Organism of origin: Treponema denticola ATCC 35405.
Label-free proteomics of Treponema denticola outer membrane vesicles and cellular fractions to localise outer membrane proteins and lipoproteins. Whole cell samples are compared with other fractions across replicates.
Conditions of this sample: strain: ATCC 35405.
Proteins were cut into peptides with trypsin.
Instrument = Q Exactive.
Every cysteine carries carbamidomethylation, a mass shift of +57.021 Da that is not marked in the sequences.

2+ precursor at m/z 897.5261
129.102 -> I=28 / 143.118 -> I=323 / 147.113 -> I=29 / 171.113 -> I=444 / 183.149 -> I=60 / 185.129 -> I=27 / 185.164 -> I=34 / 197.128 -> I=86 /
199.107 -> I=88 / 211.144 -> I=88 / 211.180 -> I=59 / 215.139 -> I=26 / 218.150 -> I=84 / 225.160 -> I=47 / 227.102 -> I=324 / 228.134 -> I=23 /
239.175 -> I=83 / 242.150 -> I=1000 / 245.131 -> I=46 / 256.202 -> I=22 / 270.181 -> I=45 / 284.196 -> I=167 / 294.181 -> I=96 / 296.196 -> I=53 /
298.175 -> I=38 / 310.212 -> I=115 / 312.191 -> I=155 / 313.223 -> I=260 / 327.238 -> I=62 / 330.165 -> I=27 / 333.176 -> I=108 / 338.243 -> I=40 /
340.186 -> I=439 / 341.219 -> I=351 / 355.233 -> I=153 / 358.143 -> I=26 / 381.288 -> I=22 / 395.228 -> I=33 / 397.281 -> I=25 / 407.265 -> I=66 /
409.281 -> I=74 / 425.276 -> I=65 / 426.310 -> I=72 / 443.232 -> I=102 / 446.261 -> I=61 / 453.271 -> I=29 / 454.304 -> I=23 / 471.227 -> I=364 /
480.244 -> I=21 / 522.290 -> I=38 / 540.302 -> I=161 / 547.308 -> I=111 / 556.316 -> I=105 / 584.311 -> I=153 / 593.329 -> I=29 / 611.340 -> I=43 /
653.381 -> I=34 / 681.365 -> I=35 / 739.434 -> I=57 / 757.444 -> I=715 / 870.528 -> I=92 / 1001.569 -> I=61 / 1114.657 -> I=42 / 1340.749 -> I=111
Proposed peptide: GIAVLPEIMIPLTIDAK, firm, 99%
PTMs: none; Bonds covered: 13 of 16; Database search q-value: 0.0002; Residues whose order the peaks leave open: G1-I2, P6-E7, P11-L12
Matched peaks:
- 129.102: y1-H2O
- 143.118: a2
- 147.113: y1
- 171.113: b2
- 183.149: int. LP-CO
- 185.129: int. IA
- 197.128: int. LT-H2O
- 199.107: int. PE-CO
- 211.144: int. LP
- 215.139: int. LT
- 218.150: y2
- 227.102: int. PE
- 242.150: b3
- 245.131: int. IM
- 284.196: int. IAV
- 294.181: int. PLT-H2O
- 310.212: int. VLP
- 312.191: int. PLT
- 313.223: a4
- 330.165: int. TID
- 333.176: y3
- 340.186: int. LPE
- 341.219: b4
- 397.281: int. IAVL
- 425.276: int. IPLT
- 426.310: a5
- 446.261: y4
- 453.271: int. LPEI
- 454.304: b5
- 471.227: int. PEIM
- 540.302: int. PLTID
- 547.308: y5
- 584.311: int. PEIMI
- 611.340: int. PLTIDA
- 681.365: int. PEIMIP
- 739.434: y7-H2O
- 757.444: y7
- 870.528: y8
- 1001.569: y9
- 1114.657: y10
- 1340.749: y12